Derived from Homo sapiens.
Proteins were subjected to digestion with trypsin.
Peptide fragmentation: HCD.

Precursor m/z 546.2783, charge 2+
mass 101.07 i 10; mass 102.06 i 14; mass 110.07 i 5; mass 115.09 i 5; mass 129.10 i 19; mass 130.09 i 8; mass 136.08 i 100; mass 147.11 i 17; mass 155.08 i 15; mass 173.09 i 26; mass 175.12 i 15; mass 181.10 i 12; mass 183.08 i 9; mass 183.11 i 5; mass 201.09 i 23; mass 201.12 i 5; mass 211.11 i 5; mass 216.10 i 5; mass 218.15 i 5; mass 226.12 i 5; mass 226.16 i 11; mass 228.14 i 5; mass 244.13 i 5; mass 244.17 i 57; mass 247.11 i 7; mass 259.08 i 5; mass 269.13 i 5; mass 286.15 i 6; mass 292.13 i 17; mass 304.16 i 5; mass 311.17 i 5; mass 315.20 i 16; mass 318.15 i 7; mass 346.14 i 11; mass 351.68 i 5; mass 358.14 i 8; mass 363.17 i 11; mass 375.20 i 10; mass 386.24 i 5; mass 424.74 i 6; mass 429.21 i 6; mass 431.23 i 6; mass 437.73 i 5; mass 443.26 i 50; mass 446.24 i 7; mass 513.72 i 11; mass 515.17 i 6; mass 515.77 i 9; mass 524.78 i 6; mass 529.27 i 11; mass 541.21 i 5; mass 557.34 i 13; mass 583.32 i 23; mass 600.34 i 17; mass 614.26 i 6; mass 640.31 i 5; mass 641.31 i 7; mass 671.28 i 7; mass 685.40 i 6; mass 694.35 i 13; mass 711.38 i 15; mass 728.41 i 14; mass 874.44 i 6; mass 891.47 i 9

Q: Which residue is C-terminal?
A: K, lysine.

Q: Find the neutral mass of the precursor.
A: First m/z − 1.00728, then × 2: 1090.542 Da.

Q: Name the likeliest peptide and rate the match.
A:
#1 EAYQR(+0.98)GAAPK	0.99

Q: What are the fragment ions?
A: Q immonium at 101.07 | a1 at 102.06 | y1-H2O at 129.10 | y1-NH3 at 130.09 | Y immonium at 136.08 | y1 at 147.11 | a2 at 173.09 | b2-H2O at 183.08 | b2 at 201.09 | y2-H2O at 226.16 | y2 at 244.17 | int. QR(+0.98) at 286.15 | int. YQ at 292.13 | y3 at 315.20 | b3-H2O at 346.14 | int. AYQ at 363.17 | y4 at 386.24 | y8-NH3^2 at 437.73 | y5 at 443.26 | y8^2 at 446.24 | y6-NH3 at 583.32 | y6 at 600.34 | y7-NH3 at 711.38 | y7 at 728.41 | y8-NH3 at 874.44 | y8 at 891.47

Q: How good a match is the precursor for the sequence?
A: Referenced to the computed m/z of 546.2776, the error is +1.2 ppm.